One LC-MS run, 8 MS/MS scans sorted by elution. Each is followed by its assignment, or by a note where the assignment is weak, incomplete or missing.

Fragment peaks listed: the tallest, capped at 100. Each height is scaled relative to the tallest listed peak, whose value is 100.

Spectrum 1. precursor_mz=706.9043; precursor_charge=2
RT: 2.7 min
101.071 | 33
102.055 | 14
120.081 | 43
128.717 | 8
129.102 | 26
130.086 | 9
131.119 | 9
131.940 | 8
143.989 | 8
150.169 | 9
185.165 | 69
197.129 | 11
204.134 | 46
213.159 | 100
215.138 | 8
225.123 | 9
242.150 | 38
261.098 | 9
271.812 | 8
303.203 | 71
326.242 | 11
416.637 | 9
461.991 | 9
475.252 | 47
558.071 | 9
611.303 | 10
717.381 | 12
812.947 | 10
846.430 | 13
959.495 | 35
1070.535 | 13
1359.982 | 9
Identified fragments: none made
Peptide call: none found

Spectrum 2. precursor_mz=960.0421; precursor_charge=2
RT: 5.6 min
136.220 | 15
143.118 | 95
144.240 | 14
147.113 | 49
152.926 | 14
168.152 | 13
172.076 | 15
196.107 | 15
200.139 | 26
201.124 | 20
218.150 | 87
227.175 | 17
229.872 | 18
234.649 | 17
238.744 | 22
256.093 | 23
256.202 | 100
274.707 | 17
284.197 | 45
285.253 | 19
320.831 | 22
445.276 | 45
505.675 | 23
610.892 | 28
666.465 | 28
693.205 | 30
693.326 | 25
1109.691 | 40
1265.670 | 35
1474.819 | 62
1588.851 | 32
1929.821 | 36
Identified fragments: 143.12 -> a1; 147.11 -> y1; 200.14 -> y2-H2O; 201.12 -> y2-NH3; 218.15 -> y2; 227.18 -> int LL; 256.20 -> a2; 284.20 -> b2; 445.28 -> y4; 666.47 -> b5; 1109.69 -> b9; 1474.82 -> b12; 1588.85 -> b13
Peptide call: (cam)-ILLLRPAFQYSDNIAK
Chance of being right: 0.35

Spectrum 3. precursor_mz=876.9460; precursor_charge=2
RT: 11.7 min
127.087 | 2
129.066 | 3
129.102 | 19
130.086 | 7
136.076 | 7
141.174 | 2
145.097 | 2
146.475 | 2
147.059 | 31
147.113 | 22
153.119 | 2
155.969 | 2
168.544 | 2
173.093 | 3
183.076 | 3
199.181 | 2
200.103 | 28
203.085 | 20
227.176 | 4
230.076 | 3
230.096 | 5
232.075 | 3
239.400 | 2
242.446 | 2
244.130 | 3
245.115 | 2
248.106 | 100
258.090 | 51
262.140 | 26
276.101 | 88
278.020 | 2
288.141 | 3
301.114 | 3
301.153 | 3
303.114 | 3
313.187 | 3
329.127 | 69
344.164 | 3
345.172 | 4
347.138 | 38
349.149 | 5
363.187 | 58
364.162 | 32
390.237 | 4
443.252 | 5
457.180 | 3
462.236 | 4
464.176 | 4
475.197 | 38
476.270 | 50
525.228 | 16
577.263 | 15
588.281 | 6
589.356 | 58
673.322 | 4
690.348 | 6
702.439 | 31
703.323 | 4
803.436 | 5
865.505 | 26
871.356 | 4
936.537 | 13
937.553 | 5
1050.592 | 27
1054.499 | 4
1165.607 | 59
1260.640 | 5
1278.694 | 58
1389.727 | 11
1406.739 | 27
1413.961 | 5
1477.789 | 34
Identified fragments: 129.10 -> y1-H2O; 130.09 -> y1-NH3; 136.08 -> Y immonium; 145.10 -> int TA-CO; 147.06 -> a1; 147.11 -> y1; 173.09 -> int TA; 199.18 -> int IL-CO; 200.10 -> int AQ; 227.18 -> int IL; 230.08 -> int DN; 244.13 -> y2-H2O; 245.12 -> y2-NH3; 248.11 -> a2; 258.09 -> b2-H2O; 262.14 -> y2; 276.10 -> b2; 301.11 -> int DNA; 301.15 -> int TAQ; 313.19 -> int AQL; 329.13 -> b3-H2O; 347.14 -> b3; 349.15 -> int NAY; 363.19 -> y3; 390.24 -> int YIL; 443.25 -> int LLTD; 462.24 -> int NAYI; 464.18 -> int DNAY; 475.20 -> b4; 476.27 -> y4; 588.28 -> b5; 589.36 -> y5; 702.44 -> y6; 865.51 -> y7; 871.36 -> b8-NH3; 936.54 -> y8; 1050.59 -> y9; 1165.61 -> y10; 1278.69 -> y11; 1389.73 -> y12-NH3; 1406.74 -> y12; 1477.79 -> y13
Peptide call: (carb)-MTAQLDNAYILLTDK
Chance of being right: 0.85

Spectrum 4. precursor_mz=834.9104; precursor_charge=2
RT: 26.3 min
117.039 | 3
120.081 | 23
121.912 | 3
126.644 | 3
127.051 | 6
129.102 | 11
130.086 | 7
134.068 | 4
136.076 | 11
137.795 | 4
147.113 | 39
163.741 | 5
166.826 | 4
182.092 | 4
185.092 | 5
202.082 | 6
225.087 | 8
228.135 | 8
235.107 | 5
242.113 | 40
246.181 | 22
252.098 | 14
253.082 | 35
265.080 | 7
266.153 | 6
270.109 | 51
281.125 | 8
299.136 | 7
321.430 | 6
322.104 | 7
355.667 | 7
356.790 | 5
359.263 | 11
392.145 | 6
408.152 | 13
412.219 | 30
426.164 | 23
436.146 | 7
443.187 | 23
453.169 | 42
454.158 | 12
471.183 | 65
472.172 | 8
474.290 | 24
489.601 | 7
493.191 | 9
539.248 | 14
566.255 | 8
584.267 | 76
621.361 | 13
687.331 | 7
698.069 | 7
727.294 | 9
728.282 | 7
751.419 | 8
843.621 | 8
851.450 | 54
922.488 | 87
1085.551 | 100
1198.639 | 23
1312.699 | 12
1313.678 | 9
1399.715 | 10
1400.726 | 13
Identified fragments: 120.08 -> F immonium; 129.10 -> y1-H2O; 130.09 -> y1-NH3; 136.08 -> Y immonium; 147.11 -> y1; 185.09 -> int PS; 202.08 -> int SN; 228.14 -> int NL; 235.11 -> int YA; 242.11 -> a2; 246.18 -> y2; 252.10 -> b2-H2O; 270.11 -> b2; 281.13 -> int PSN-H2O; 299.14 -> int PSN; 359.26 -> y3; 392.15 -> int EFD; 412.22 -> int PSNL; 443.19 -> a4; 453.17 -> b4-H2O; 454.16 -> b4-NH3; 471.18 -> b4; 474.29 -> y4; 493.19 -> int TEFD; 566.26 -> b5-H2O; 584.27 -> b5; 621.36 -> y5; 851.45 -> y7; 922.49 -> y8; 1085.55 -> y9; 1198.64 -> y10; 1399.72 -> y12; 1400.73 -> y12 isotope
Peptide call: (cam)-DPSNLYATEFDIVK
Chance of being right: 0.60
Not ruled out: D(cam)PSNLYATEFDIVK - 0.10
Localization is not certain.

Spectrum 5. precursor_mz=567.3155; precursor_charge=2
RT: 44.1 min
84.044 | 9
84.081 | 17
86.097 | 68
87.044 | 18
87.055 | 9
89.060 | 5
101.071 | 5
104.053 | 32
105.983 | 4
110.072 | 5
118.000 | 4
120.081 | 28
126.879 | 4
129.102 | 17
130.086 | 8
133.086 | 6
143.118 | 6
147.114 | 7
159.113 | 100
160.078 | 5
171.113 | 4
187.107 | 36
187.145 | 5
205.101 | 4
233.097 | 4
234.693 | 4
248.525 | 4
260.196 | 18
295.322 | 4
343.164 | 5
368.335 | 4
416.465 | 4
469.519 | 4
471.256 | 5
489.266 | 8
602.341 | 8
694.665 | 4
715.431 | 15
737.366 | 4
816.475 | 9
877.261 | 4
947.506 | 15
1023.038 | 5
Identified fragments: 84.08 -> K-NH3 immonium; 86.10 -> L/I immonium; 87.06 -> N immonium; 104.05 -> M immonium; 129.10 -> y1-H2O; 130.09 -> y1-NH3; 147.11 -> y1; 159.11 -> a2; 187.11 -> b2; 260.20 -> y2; 471.26 -> y4-H2O; 489.27 -> y4; 602.34 -> y5; 715.43 -> y6; 816.48 -> y7; 947.51 -> y8
Peptide call: SVMTLLDNLK
Chance of being right: 0.65
Not ruled out: SVMTLLNDLK - 0.20
Different peptides fit this precursor.

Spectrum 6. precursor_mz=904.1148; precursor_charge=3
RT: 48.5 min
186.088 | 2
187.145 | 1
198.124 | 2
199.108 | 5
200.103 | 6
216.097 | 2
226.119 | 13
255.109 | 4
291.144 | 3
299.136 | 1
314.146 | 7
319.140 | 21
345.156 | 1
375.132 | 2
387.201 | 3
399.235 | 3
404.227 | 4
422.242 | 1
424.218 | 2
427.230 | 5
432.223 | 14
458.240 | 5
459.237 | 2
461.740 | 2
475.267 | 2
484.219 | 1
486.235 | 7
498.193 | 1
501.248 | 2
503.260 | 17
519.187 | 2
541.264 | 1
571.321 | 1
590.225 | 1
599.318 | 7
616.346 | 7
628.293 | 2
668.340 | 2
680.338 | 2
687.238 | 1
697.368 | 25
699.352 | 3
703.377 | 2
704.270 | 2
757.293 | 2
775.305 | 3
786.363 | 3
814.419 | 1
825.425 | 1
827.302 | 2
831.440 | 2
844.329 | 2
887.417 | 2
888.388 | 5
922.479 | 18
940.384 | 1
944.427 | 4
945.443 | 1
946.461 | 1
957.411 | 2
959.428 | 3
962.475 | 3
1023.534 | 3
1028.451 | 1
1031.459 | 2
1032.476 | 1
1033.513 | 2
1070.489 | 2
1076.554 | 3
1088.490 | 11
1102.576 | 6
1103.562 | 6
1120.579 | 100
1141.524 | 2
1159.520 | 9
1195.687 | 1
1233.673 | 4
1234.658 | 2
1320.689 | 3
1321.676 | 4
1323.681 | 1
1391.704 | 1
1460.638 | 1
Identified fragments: 186.09 -> int AN; 198.12 -> int PQ-CO; 199.11 -> int PT; 216.10 -> int SQ; 226.12 -> int PQ; 291.14 -> a3; 319.14 -> b3; 375.13 -> int MGDA; 404.23 -> a4; 422.24 -> int PQPV; 424.22 -> int PTPQ; 432.22 -> b4; 461.74 -> y7^2; 475.27 -> a5; 484.22 -> y3-NH3; 501.25 -> y3; 503.26 -> b5; 616.35 -> b6; 680.34 -> y5-NH3; 697.37 -> y5; 703.38 -> b7; 814.42 -> b8-NH3; 825.43 -> y6; 831.44 -> b8; 922.48 -> y7; 945.44 -> b9-NH3; 962.48 -> b9; 1023.53 -> y8; 1102.58 -> y9-H2O; 1103.56 -> y9-NH3; 1120.58 -> y9; 1233.67 -> y10; 1320.69 -> y11; 1460.64 -> b15-NH3
Peptide call: (cam)-GGFIALSQMGDANASIPTPQPVYYR
Chance of being right: 0.70

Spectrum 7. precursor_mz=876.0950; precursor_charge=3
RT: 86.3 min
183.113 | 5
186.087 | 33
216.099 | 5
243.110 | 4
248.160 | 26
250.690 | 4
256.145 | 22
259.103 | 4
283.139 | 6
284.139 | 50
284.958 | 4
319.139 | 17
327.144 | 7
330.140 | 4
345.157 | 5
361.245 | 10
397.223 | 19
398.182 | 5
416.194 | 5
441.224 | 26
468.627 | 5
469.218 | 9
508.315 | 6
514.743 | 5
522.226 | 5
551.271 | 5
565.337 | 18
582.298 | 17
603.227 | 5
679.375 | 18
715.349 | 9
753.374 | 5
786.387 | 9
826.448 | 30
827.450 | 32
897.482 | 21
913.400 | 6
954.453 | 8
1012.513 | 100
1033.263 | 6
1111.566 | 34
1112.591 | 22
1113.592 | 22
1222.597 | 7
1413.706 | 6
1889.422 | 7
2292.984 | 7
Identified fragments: 186.09 -> b2; 216.10 -> int SQ; 243.11 -> int AGN; 248.16 -> y2; 256.15 -> int PW-CO; 259.10 -> int GNS; 283.14 -> b3; 284.14 -> int PW; 319.14 -> int GNF; 330.14 -> int AGNS; 361.25 -> y3; 397.22 -> int PWL; 398.18 -> int NPW; 441.22 -> a4; 469.22 -> b4; 508.32 -> y4; 565.34 -> y5; 582.30 -> b5; 679.38 -> y6; 753.37 -> b7; 826.45 -> y7; 827.45 -> y7 isotope; 897.48 -> y8; 954.45 -> b9-NH3; 1012.51 -> y9; 1111.57 -> y10; 1222.60 -> y11-NH3; 1413.71 -> y13
Peptide call: ANPWLGNFAAGNSSQVN(deam)AFNGFITK
Chance of being right: 0.99

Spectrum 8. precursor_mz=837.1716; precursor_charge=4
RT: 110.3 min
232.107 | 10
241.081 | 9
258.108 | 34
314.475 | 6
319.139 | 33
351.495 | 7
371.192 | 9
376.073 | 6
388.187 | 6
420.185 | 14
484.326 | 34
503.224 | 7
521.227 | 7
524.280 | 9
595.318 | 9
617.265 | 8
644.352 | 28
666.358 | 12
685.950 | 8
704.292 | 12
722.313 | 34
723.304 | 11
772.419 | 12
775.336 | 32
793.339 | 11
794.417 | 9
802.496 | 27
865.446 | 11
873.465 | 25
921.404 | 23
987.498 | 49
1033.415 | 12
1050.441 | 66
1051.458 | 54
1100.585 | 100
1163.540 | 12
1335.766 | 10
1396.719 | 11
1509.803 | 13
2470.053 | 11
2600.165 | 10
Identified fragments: 258.11 -> int AAN(deam); 371.19 -> int EQL; 484.33 -> y4; 644.35 -> y5; 772.42 -> y6; 794.42 -> y13^2; 873.47 -> y7; 987.50 -> y8; 1100.59 -> y9
Peptide call: FDITNNAEQLLNQAAN(deam)IM(ox)QVLNTQC(cam)PLVR
Chance of being right: 0.15
Not ruled out: FDITNNAEQLLN(deam)QAANIM(ox)QVLNTQC(cam)PLVR - 0.15; FDITNN(deam)AEQLLNQAANIM(ox)QVLNTQC(cam)PLVR - 0.15; FDITN(deam)NAEQLLNQAANIM(ox)QVLNTQC(cam)PLVR - 0.15

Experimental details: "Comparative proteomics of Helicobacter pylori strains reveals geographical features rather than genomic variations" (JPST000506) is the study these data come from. Recorded for this sample: organism: Helicobacter pylori. The proteins underwent trypsin digestion.